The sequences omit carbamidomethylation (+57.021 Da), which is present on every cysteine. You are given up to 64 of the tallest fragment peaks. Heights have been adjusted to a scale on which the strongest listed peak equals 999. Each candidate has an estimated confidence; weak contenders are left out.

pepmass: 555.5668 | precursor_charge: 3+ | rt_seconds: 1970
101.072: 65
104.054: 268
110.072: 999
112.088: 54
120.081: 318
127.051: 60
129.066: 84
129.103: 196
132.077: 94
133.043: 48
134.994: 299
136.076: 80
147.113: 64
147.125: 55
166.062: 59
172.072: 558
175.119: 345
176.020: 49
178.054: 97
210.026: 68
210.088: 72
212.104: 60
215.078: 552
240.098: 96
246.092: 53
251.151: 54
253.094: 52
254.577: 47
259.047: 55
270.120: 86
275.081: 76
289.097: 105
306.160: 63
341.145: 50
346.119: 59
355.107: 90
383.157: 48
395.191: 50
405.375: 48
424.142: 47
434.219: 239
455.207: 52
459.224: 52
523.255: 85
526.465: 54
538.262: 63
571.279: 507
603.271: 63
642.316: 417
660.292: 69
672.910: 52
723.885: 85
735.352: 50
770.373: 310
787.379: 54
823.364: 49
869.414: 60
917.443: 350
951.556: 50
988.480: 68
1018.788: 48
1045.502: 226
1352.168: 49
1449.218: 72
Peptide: (carb)-GNMNCGAFQAHQMR, 99%
Modified residues: carbamylation on the N-terminus; Chemical formula: C65H101N25O21S3; Error: +1.2 ppm; Source protein: E3 ubiquitin-protein ligase TRIM33 (TRIM33, Q9UPN9); Residues: 578-591; Organism: Homo sapiens; Precursor neutral mass: 1663.679 Da
Peak assignments: y1 (175.119), y2 (306.160), y3 (434.219), y4 (571.279), y5 (642.316), y6 (770.373), y7 (917.443), y7++ (459.224), y8 (988.480), y9 (1045.502), y9++ (523.255), y10++ (603.271), y11++ (660.292), b2 (215.078), b3 (346.119), GA internal (129.066), NM internal (246.092), NC internal (275.081), CGA internal (289.097), immonium Q (101.072), immonium M (104.054), immonium H (110.072), immonium R-NH3 (112.088), immonium F (120.081), immonium C(cam) (133.043)

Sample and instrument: The sample was prepared from Homo sapiens. The sample: strain: U2OS; material: cells; method: Q Exactive HF; fraction: F2. The proteins underwent trypsin digestion. Precursors were fragmented using HCD.